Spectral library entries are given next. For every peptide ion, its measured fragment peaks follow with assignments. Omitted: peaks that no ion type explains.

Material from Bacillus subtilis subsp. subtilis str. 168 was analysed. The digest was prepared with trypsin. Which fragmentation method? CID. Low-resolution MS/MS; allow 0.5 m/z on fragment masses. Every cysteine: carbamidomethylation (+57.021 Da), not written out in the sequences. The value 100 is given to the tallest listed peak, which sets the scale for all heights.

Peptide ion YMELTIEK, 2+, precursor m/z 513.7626
1) (267.05,28) [a2+]
2) (295.04,14) [b2+]
3) (389.27,2) [y3+]
4) (424.15,6) [b3+]
5) (504.56,16) [parent-H2O++]
6) (537.33,3) [b4+]
7) (585.38,4) [y5-H2O+]
8) (603.36,16) [y5+]
9) (714.46,4) [y6-H2O+]
10) (732.44,100) [y6+]
11) (863.49,10) [y7+]
How sure: very high

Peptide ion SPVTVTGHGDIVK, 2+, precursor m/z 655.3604
1) (284.13,5) [b3+]
2) (359.25,5) [y3+]
3) (367.27,10) [b4-H2O+]
4) (385.15,9) [b4+]
5) (466.29,19) [b5-H2O+]
6) (467.29,3) [b5-H2O+ 13C]
7) (474.33,4) [y4+]
8) (484.31,4) [b5+]
9) (513.90,10) [y10++]
10) (531.31,11) [y5+]
11) (585.36,10) [b6+]
12) (612.09,46) [y12++]
13) (646.47,100) [parent-H2O++]
14) (668.47,11) [y6+]
15) (725.45,38) [y7+]
16) (726.49,12) [y7+ 13C]
17) (761.45,3) [b8-H2O+]
18) (779.50,4) [b8+]
19) (826.44,72) [y8+]
20) (827.48,20) [y8+ 13C]
21) (836.46,3) [b9+]
22) (925.62,22) [y9+]
23) (926.55,10) [y9+ 13C]
24) (951.43,11) [b10+]
25) (952.52,4) [b10+ 13C]
26) (1026.55,32) [y10+]
27) (1027.64,22) [y10+ 13C]
28) (1064.61,8) [b11+]
29) (1125.63,4) [y11+]
30) (1163.59,19) [b12+]
31) (1164.49,12) [b12+ 13C]
How sure: very high

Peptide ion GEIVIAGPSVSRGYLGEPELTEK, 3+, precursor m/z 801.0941
1) (300.21,4) [b3+]
2) (399.33,5) [b4+]
3) (512.42,3) [b5+]
4) (583.40,10) [b6+]
5) (584.45,2) [b6+ 13C]
6) (640.54,7) [b7+]
7) (694.13,9) [b14++]
8) (716.45,8) [y6+]
9) (779.37,22) [b16++]
10) (881.53,16) [y16++]
11) (902.51,8) [y8+]
12) (910.26,100) [y17++]
13) (945.76,65) [y18++]
14) (1002.37,47) [y19++]
15) (1015.66,3) [y9+]
16) (1051.94,19) [y20++]
How sure: very high

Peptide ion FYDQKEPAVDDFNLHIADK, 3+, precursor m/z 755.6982
1) (262.12,13) [y2+]
2) (283.08,32) [a2+]
3) (311.14,12) [b2+]
4) (333.15,19) [y3+]
5) (426.10,17) [b3+]
6) (479.40,23) [y8++]
7) (536.72,30) [y9++]
8) (583.30,47) [y5+]
9) (584.38,10) [y5+ 13C]
10) (594.48,32) [y10++]
11) (597.31,10) [b10++]
12) (682.27,12) [b5+]
13) (696.41,28) [y6+]
14) (697.59,12) [y6+ 13C]
15) (728.09,73) [y13++]
16) (792.43,28) [y14++ or y7-H2O+]
17) (810.48,28) [y7+]
18) (811.43,47) [b6+]
19) (812.46,13) [b6+ 13C]
20) (856.66,44) [y15++]
21) (910.71,23) [b15++]
22) (920.72,25) [y16++]
23) (957.63,14) [y8+]
24) (967.34,36) [b16++]
25) (978.18,100) [y17++]
26) (1060.14,66) [b18++]
27) (1078.61,15) [b9+]
28) (1079.53,10) [b9+ 13C]
29) (1187.59,41) [y10+]
30) (1188.64,23) [y10+ 13C]
31) (1193.52,17) [b10+]
32) (1194.58,11) [b10+ 13C]
33) (1308.60,15) [b11+]
34) (1309.63,10) [b11+ 13C]
How sure: very high

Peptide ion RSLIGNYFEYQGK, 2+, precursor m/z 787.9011
1) (244.16,4) [b2+]
2) (332.18,10) [y3+]
3) (442.28,12) [a4+]
4) (470.28,11) [b4+]
5) (478.24,4) [y4-NH3+]
6) (495.21,37) [y4+]
7) (496.30,8) [y4+ 13C]
8) (607.26,8) [y5-NH3+]
9) (624.38,16) [y5+ or b6-NH3+]
10) (641.32,26) [b6+]
11) (642.47,9) [b6+ 13C]
12) (753.28,6) [y6-H2O+]
13) (771.36,47) [y6+]
14) (772.31,10) [y6+ 13C]
15) (776.44,13) [a7+]
16) (779.17,100) [parent-H2O++]
17) (779.86,38) [parent-NH3++]
18) (804.39,32) [b7+]
19) (923.55,12) [a8+]
20) (951.53,28) [b8+]
21) (952.53,14) [b8+ 13C]
22) (1080.57,95) [b9+]
23) (1081.59,48) [b9+ 13C]
24) (1105.53,6) [y9+]
25) (1218.61,6) [y10+]
26) (1226.55,4) [b10-NH3+]
27) (1243.65,41) [b10+]
28) (1244.65,30) [b10+ 13C]
29) (1343.70,4) [a11+]
30) (1371.72,36) [b11+]
31) (1428.68,16) [b12+]
32) (1429.88,14) [b12+ 13C]
How sure: very high

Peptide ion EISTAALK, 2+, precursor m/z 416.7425
1) (129.11,3) [y1-H2O+]
2) (147.12,9) [y1+]
3) (215.13,4) [a2+]
4) (225.10,7) [b2-H2O+]
5) (260.23,18) [y2+]
6) (295.61,9) [y6++]
7) (312.20,7) [b3-H2O+]
8) (331.29,21) [y3+]
9) (402.34,28) [y4+]
10) (407.67,100) [parent-H2O++]
11) (572.40,3) [y6-H2O+]
12) (590.35,34) [y6+]
13) (591.37,1) [y6+ 13C]
14) (668.34,23) [b7-H2O+]
15) (685.52,13) [y7-H2O+]
How sure: very high